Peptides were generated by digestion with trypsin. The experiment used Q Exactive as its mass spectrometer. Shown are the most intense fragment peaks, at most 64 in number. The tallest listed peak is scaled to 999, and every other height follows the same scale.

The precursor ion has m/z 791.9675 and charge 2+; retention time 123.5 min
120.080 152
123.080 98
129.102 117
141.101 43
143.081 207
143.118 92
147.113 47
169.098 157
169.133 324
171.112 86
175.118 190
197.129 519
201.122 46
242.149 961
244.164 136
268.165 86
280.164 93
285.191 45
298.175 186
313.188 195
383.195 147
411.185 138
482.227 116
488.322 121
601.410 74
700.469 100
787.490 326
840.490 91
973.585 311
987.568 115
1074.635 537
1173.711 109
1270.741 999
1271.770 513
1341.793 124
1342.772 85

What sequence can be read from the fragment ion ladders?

The precursor's neutral mass is 1581.920 Da, given m/z 791.9675 and charge 2+.

y series | from C-terminus | start H2O + H+ (19.018):
y1 175.118: +156.100 = R
y? 488.322: +313.204 = a gap (residues unknown)
y? 601.410: +113.088 = L/I
y? 700.469: +99.059 = V
y? 787.490: +87.021 = S
y? 973.585: +186.095 = W
y? 1074.635: +101.050 = T
y? 1173.711: +99.076 = V
y? 1341.793: +168.082 = possibly A + P
Remainder from the last y ion to MH+: 241.13 = possibly L/I + Q

b fragments, read from the N-terminus, starting with one proton (1.007):
b2 143.081: +142.074 = tentatively A + A
b3 242.149: +99.068 = V
b4 313.188: +71.039 = A

From b 313.188, y 1173.711 and the neutral mass: 97.04 = P

Sequence with mass gaps: [142.074]VAPVTWSVL[313.204]R. L = Leu or Ile.

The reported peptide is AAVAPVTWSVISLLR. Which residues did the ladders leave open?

AA weighs 142.074, for the gap of 142.074.
SLL weighs 313.200, for the gap of 313.204.
The whole peptide comes to 1581.924 Da, against 1581.920 measured.

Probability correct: 0.99
What each peak is: internal AP-CO = 141.101; b2 = 143.081; internal AV-CO = 143.118; internal AP = 169.098; internal PV-CO = 169.133; internal AV = 171.112; y1 = 175.118; internal PV = 197.129; internal VT = 201.122; b3 = 242.149; internal VAP = 268.165; internal PVT-H2O = 280.164; a4 = 285.191; internal PVT = 298.175; b4 = 313.188; y4 = 488.322; y5 = 601.410; y6 = 700.469; y7 = 787.490; y8 = 973.585; y9 = 1074.635; y10 = 1173.711; y11 = 1270.741; y12 = 1341.793